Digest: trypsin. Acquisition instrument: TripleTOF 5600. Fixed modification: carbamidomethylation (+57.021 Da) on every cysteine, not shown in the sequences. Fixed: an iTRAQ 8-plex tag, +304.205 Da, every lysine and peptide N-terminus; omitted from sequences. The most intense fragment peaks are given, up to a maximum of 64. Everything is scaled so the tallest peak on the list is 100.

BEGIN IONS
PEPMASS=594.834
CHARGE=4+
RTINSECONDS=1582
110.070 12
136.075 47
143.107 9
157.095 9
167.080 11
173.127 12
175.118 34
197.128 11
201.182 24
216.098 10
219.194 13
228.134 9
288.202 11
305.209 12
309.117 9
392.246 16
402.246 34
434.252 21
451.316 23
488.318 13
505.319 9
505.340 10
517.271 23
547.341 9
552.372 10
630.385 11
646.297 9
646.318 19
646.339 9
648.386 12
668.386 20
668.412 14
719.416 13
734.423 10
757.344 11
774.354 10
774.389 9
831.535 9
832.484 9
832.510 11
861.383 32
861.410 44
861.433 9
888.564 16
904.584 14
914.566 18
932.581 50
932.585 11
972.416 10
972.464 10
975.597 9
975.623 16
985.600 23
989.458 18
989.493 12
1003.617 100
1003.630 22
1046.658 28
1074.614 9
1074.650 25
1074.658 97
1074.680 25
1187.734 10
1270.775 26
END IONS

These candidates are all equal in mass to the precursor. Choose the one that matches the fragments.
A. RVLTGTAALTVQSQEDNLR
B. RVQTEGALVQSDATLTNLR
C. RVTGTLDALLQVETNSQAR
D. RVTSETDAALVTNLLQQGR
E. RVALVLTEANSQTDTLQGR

A = RVLTGTAALTVQSQEDNLR. Count of matched b and y ions: 12 for A, 3 for B, 2 for C, 1 for D and 1 for E.

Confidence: 0.99
Ion assignments:
- 175.12: y1
- 288.20: y2
- 402.25: y3
- 517.27: y4
- 646.32: y5
- 861.41: y7
- 989.46: y8
- 831.54: b5
- 932.58: b6
- 1003.62: b7
- 1074.66: b8
- 1187.73: b9
- 757.34: y6-NH3
- 914.57: b6-H2O
- 985.60: b7-H2O
- 1270.78: b10-H2O
- 904.58: a6
- 975.62: a7
- 1046.66: a8
- 216.10: internal QS
- 228.13: internal VQ